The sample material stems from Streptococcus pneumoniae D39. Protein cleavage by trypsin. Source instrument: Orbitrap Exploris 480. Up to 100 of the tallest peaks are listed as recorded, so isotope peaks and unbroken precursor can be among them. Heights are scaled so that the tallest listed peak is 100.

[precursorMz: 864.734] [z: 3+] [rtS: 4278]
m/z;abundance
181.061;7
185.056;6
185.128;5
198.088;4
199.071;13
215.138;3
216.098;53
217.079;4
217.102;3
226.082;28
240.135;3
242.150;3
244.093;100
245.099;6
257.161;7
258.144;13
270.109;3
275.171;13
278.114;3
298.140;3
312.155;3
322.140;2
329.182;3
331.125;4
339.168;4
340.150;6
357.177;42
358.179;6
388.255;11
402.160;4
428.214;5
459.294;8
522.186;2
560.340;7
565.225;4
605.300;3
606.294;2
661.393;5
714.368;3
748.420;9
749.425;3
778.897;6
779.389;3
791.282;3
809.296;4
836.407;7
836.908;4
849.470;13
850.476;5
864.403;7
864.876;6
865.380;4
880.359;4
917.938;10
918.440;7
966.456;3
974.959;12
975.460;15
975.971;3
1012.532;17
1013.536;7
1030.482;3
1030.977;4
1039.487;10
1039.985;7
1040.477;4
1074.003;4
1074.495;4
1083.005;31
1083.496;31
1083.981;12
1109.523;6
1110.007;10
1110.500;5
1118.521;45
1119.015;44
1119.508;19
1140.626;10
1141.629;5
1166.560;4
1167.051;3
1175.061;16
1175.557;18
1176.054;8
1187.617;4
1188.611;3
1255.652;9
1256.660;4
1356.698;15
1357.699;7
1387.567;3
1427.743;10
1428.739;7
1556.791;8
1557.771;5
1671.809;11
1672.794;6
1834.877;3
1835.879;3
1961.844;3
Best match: NEIASENYDEATDKYTSTTALQK [confident]
Chemical formula: C109H170N28O45
Share of listed intensity explained: 81%
Bond coverage: 20 of 22
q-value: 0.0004
Source protein: Large ribosomal subunit protein bL17 (rplQ, Q04ML0)
Peak assignments:
mz,ion
244.093,b2
216.098,a2
1118.521,y20++
1119.015,y20++ 13C
357.177,b3
1083.005,y19++
226.082,b2-H2O
1119.508,y20++ 13C2
1175.557,y21++ 13C
1012.532,y9
1175.061,y21++
975.460,y17++ 13C
1356.698,y12
258.144,y2-NH3
275.171,y2
849.470,y8
974.959,y17++
388.255,y3
1671.809,y15
1427.743,y13
1140.626,y10
1039.487,y18++
1110.007,y20-NH3++
917.938,y16++
748.420,y7
1255.652,y11
459.294,y4
1556.791,y14
1176.054,y21++ 13C2
257.161,y2-H2O
836.407,y15++
918.440,y16++ 13C
1039.985,y18++ 13C
1428.739,y13 13C
1357.699,y12 13C
560.340,y5
1013.536,y9 13C
245.099,b2 13C
340.150,b3-NH3
358.179,b3 13C
778.897,y14++
1141.629,y10 13C
1110.500,y20-NH3++ 13C
850.476,y8 13C
428.214,b4
661.393,y6
185.128,int(IA)
402.160,int(ASEN)
331.125,int(SEN)
836.908,y15++ 13C
1256.660,y11 13C
1030.977,y18-H2O++ 13C
1074.003,y19-H2O++
339.168,b3-H2O
1030.482,y18-H2O++
242.150,int(LQ)
714.368,y13++
329.182,a3
749.425,y7 13C
278.114,int(NY)
1834.877,y16
966.456,y17-NH3++
1835.879,y16 13C
217.102,a2 13C
522.186,int(ENYD)